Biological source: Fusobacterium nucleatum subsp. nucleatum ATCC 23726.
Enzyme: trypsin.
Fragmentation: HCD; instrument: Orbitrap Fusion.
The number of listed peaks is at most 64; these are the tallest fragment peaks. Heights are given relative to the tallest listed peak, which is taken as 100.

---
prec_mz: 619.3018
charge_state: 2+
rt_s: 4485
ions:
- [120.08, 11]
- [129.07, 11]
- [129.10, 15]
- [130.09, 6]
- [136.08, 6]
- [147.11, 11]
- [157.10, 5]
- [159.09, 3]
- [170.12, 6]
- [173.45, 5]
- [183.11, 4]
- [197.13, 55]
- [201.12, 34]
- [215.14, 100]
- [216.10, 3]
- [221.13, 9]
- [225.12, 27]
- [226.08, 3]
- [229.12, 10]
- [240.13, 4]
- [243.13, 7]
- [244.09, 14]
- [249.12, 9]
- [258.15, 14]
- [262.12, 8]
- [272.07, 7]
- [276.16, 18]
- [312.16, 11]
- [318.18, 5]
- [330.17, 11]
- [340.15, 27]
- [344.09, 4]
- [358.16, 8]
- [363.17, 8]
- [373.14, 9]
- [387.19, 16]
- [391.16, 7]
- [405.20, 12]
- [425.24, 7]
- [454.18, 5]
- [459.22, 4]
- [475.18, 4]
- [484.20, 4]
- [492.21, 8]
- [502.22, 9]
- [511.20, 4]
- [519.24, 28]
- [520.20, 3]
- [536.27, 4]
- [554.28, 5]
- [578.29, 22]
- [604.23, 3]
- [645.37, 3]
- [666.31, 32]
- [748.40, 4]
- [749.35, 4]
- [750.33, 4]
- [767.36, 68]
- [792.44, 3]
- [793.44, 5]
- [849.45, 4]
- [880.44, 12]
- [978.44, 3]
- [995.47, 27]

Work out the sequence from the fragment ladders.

The precursor sits at m/z 619.3018 with charge 2+, so the neutral mass is 1236.589 Da.

The y-ion series, read from the C-terminus, with a start of 19.018 (water plus a proton):
y1 147.11: +128.09 = K
y2 276.16: +129.05 = E
y3 405.20: +129.04 = E
y4 519.24: +114.04 = N
y5 666.31: +147.07 = F
y6 767.36: +101.05 = T
y7 880.44: +113.08 = L/I
y8 995.47: +115.03 = D
MH+ exceeds the last y ion by 242.13, corresponding to possibly E + L/I, or K + N

b series, N-terminal end first, starting from the mass of a proton (1.007):
b2 243.13: +242.12 = possibly E + L/I, or K + N
b3 358.16: +115.03 = D

These singly charged ions give only part of the sequence: [gap 242.12]DLTFNEEK. L = Leu or Ile.

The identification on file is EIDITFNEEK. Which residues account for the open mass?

- EI: calculated 242.127, observed 242.12
Peptide mass: 1236.587 Da (calculated).

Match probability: 99%
Peak labels:
147.11  y1
276.16  y2
405.20  y3
519.24  y4
666.31  y5
767.36  y6
880.44  y7
995.47  y8
243.13  b2
358.16  b3
129.10  y1-H2O
130.09  y1-NH3
258.15  y2-H2O
387.19  y3-H2O
502.22  y4-NH3
749.35  y6-H2O
750.33  y6-NH3
978.44  y8-NH3
225.12  b2-H2O
340.15  b3-H2O
554.28  b5-H2O
215.14  a2
330.17  a3
201.12  ID-CO internal
216.10  NE-CO internal
221.13  TF-CO internal
226.08  NE-H2O internal
229.12  ID internal
244.09  NE internal
249.12  TF internal
262.12  FN internal
363.17  TFN internal
373.14  NEE internal
391.16  FNE internal
492.21  TFNE internal
520.20  FNEE internal
120.08  Imm-F